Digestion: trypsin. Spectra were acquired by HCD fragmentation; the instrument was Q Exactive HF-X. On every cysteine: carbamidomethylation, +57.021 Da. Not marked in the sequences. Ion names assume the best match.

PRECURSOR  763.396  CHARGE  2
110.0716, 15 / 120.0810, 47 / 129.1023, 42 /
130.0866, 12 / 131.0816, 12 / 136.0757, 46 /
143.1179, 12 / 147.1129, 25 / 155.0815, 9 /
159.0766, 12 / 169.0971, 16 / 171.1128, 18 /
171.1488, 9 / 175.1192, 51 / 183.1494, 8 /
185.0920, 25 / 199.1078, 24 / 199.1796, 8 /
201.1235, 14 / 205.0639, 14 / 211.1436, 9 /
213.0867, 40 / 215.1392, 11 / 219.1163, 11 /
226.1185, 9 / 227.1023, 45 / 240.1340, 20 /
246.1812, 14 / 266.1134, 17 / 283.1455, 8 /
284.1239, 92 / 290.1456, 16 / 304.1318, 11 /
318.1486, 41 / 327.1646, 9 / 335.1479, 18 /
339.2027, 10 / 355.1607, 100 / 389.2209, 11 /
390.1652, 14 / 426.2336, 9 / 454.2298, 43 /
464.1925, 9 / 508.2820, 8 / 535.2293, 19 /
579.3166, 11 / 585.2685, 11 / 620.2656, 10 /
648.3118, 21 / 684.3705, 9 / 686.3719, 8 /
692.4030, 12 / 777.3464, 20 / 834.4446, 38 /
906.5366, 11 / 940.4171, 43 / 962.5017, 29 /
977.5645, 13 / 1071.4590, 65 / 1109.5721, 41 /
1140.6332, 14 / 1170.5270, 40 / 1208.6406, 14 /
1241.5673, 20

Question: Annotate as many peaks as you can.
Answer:
y1+	175.1192
imm(F)	120.0810
b3+	318.1486
y9+	1109.5721
y7+	834.4446
y8+	962.5017
b2+	171.1128
y2+	290.1456
y10+	1208.6406
a2+	143.1179
int. GM[+15.9949]V	304.1318
y6++	389.2209

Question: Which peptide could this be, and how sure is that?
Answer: IGM[+15.9949]VFQGFNLLDR - 99%
Likely co-fragmented peptide: DPAAVMYELAECR [z=2] - b2+ 213.0867, b3+ 284.1239, y2+ 335.1479, b4+ 355.1607, b5+ 454.2298, y3+ 464.1925, y4+ 535.2293, b6+ 585.2685, y5+ 648.3118, y7+ 940.4171, y8+ 1071.4590, y9+ 1170.5270, y10+ 1241.5673